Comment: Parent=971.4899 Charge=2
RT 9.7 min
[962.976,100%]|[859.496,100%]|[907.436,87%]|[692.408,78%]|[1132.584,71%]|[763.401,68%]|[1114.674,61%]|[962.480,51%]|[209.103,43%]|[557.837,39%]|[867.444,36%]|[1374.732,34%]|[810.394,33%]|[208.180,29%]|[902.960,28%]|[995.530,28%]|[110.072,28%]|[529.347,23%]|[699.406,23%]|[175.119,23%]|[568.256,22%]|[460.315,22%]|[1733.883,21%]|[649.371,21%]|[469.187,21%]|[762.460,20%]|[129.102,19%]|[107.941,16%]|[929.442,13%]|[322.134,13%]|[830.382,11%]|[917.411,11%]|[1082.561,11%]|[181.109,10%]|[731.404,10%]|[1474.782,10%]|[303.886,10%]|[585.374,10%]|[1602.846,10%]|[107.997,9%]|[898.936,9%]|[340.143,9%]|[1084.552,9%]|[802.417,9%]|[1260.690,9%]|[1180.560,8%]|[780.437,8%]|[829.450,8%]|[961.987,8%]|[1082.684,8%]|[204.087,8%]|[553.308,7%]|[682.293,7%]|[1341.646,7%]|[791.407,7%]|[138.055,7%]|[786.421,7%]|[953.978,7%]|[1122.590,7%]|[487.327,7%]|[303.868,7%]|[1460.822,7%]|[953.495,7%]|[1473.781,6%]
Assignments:
* 110.072 = imm H
* 129.102 = y1-H2O
* 181.109 = a2
* 209.103 = b2
* 322.134 = b3-H2O
* 340.143 = b3
* 469.187 = b4
* 553.308 = y4
* 568.256 = b5
* 649.371 = y5-NH3
* 682.293 = b6
* 763.401 = y6-NH3
* 780.437 = y6
* 810.394 = b7
* 867.444 = y14^2+
* 902.960 = y15^2+
* 929.442 = b8-H2O
* 962.480 = p-H2O^2+
* 962.976 = p-NH3^2+
* 995.530 = y8
* 1132.584 = y9
* 1260.690 = y10
* 1374.732 = y11
* 1473.781 = y12
* 1474.782 = y12 M+1
* 1602.846 = y13
* 1733.883 = y14
Top hit: HAMEVNKHQSNISYRK (prob. 99%)
Chemical formula: C82H132N28O25S | Monoisotopic mass: 1940.9639 Da | Error: +0.7 ppm | Intensity explained: 50% | Protein's organism: Homo sapiens | Order not shown by the fragments: Q9-S10, N11-I12, S13-K16

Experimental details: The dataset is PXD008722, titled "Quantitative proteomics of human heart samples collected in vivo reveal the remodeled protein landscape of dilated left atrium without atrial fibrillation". Taxon: Homo sapiens. Recorded for this sample: material: right atrium biopsy; clinical group: mitral valve regurgitation; fraction: 11. Enzymatic digestion was performed using trypsin. Measured on Q Exactive (HCD).